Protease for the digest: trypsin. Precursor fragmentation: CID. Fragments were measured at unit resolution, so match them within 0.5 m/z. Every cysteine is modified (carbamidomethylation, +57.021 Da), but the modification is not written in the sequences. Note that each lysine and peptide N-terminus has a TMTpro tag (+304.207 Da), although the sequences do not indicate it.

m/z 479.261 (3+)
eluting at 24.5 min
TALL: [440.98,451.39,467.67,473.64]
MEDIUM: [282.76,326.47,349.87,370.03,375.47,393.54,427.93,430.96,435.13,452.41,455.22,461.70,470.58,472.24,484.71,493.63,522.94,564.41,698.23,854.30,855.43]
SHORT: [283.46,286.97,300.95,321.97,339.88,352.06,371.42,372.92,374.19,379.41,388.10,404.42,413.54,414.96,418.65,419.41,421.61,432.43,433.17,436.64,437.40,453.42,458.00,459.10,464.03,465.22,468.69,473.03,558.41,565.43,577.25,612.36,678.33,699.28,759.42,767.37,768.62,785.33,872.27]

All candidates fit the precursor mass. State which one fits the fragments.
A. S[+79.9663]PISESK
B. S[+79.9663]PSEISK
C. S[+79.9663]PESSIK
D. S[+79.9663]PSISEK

Candidate C. Matched b and y ions stand at 2 for A, 4 for B, 9 for C and 2 for D.

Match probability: 0.90
Not ruled out: S[+79.9663]PESSLK 0.10
Marked peaks, taking the likeliest candidate:
349.87 → b3++
370.03 → y4++
427.93 → b5-H2O++
451.39 → y1
452.41 → y1 13C
472.24 → b1
484.71 → b6-H2O++ or b6-NH3++
493.63 → b6++
564.41 → y2
698.23 → b3
699.28 → b3 13C
785.33 → b4
872.27 → b5